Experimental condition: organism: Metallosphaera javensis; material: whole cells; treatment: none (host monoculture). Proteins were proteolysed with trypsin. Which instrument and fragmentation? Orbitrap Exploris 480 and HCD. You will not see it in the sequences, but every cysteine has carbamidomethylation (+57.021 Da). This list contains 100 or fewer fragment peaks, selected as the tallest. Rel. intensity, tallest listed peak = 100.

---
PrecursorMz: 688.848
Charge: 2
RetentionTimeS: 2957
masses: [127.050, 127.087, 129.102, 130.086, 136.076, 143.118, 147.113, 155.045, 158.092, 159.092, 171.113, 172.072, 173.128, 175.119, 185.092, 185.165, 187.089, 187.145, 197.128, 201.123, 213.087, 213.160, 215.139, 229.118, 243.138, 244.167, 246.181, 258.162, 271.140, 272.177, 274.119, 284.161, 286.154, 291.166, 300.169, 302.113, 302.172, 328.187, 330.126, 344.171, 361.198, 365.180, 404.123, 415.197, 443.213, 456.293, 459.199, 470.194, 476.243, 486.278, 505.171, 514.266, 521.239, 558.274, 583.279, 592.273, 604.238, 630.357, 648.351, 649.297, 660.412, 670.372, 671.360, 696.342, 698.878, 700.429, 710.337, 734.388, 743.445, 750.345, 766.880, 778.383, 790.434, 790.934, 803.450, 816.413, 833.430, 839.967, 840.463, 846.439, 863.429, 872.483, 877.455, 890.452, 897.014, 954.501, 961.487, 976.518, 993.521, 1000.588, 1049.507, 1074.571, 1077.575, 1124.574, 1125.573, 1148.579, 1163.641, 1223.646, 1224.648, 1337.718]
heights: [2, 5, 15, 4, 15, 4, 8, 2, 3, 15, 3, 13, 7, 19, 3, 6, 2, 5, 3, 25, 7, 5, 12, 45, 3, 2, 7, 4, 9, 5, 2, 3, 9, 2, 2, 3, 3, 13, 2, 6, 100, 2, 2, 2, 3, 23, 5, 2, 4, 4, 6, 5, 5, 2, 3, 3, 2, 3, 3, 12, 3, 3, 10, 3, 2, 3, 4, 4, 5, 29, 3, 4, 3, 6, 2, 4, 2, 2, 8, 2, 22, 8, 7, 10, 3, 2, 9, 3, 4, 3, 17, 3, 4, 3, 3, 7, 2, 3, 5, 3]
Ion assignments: {"y1-H2O": 129.10, "y1-NH3": 130.09, "y1": 147.11, "W immonium": 159.09, "a2": 201.12, "b2": 229.12, "y2": 246.18, "b3": 328.19, "GACD internal": 404.12, "EVW internal": 415.20, "b4": 514.27, "y4": 521.24, "y5": 592.27, "y6": 649.30, "y7": 750.35, "y8": 863.43, "y9": 1049.51, "y10": 1148.58}
Best hit: VEVWITGACDVK, probability 99%
Modified residues: only the fixed ones
Calculated monoisotopic mass: 1375.6806 Da
Matched intensity: 33%
Cleavages seen: 9 of 11
Precursor neutral mass: 1375.681 Da
Stretches of unproven order: V1-E2, C9-D10
Probable second peptide in the scan: EGITVVSNASPFR/2 at m/z 688.86, with y1 175.12, y7 778.38, y8 877.46, y9 976.52, y10 1077.58